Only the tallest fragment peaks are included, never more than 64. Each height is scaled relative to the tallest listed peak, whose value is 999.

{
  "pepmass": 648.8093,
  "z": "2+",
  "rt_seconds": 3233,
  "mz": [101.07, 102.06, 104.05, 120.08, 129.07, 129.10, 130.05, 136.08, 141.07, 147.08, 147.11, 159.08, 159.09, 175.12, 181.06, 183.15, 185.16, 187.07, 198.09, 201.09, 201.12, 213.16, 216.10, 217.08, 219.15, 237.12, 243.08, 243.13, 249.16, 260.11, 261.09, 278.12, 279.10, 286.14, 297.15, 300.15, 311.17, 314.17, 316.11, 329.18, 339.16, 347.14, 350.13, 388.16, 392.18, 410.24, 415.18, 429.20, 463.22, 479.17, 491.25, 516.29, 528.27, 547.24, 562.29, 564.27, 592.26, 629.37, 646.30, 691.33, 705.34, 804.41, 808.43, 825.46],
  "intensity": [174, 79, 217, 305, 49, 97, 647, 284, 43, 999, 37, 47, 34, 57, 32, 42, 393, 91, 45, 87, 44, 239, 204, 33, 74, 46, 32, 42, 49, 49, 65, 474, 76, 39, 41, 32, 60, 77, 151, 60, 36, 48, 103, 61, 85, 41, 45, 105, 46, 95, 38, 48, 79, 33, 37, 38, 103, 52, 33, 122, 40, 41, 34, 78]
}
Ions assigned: {"147.08": "y(1)", "130.05": "y(1)-17", "278.12": "y(2)", "185.16": "a(2)", "136.08": "Y immonium", "213.16": "b(2)", "104.05": "M immonium", "216.10": "int(SQ)", "101.07": "Q immonium", "316.11": "int(DAE)", "691.33": "b(6)", "429.20": "int(DAEL)", "350.13": "int(YDA)", "479.17": "int(YDAE)", "187.07": "int(DA)", "201.09": "int(AE)", "392.18": "int(LYD)", "102.06": "E immonium", "314.17": "int(AEL)", "279.10": "int(YD)", "261.09": "y(2)-17", "388.16": "y(3)-18", "311.17": "int(LSQ-18)", "329.18": "int(LSQ)", "129.07": "y(1)-18", "260.11": "y(2)-18", "347.14": "int(SQM)", "159.08": "int(DA-28)", "463.22": "int(LYDA)", "198.09": "int(SQ-18)", "201.12": "int(LS)", "243.13": "int(EL)", "804.41": "b(7)", "491.25": "b(4)", "562.29": "b(5)"}
Top hit: VLYDAELSQMQ, 99%
Mods: none; Elemental formula: C56H89N13O20S; Theoretical neutral mass: 1295.6068 Da; Error: -2.1 ppm; Bonds covered: 7 of 10; Protein match: Keratin, type II cytoskeletal 4 (KRT4, P19013); Protein positions: 274-284; Precursor neutral mass: 1295.604 Da; Specificity: one end was not made by the enzyme; Order taken from the database: V1-L2, Y3-D4, S8-Q9

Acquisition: The study covers Mycobacterium tuberculosis and Homo sapiens. Digestion of the proteins employed trypsin. Acquisition: HCD on Q Exactive.